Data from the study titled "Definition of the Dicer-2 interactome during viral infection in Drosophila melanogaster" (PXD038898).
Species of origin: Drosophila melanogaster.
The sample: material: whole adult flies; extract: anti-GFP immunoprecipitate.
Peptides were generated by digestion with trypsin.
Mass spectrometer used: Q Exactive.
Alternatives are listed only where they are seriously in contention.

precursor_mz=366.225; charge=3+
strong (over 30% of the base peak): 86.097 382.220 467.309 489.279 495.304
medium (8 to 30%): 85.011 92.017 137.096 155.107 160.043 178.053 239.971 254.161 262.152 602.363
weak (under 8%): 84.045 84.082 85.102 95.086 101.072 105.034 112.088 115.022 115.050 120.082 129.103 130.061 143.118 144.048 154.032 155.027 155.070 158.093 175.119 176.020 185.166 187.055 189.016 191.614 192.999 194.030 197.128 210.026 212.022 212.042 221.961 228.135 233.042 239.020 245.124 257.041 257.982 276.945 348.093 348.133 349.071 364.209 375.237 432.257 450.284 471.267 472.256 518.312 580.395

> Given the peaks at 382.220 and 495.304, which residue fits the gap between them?
That is a gap of 113.084, so it matches leucine or isoleucine (L/I) (residue mass 113.084).

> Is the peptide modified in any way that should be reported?
Negative.

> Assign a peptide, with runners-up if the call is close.
RPQILGGLSR - very strong

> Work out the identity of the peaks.
y1 = 175.119, y2 = 262.152, y3 = 375.237, y4 = 432.257, y5 = 489.279, y6 = 602.363, b2 = 254.161, b3 = 382.220, b3^2+ = 191.614, b4 = 495.304, y1-NH3 = 158.093, y2-NH3 = 245.124, y5-H2O = 471.267, y5-NH3 = 472.256, b3-H2O = 364.209, a4 = 467.309, internal GG = 115.050, internal LGG = 228.135, immonium Q-NH3 = 84.045, immonium L/I = 86.097, immonium Q = 101.072, immonium R-NH3 = 112.088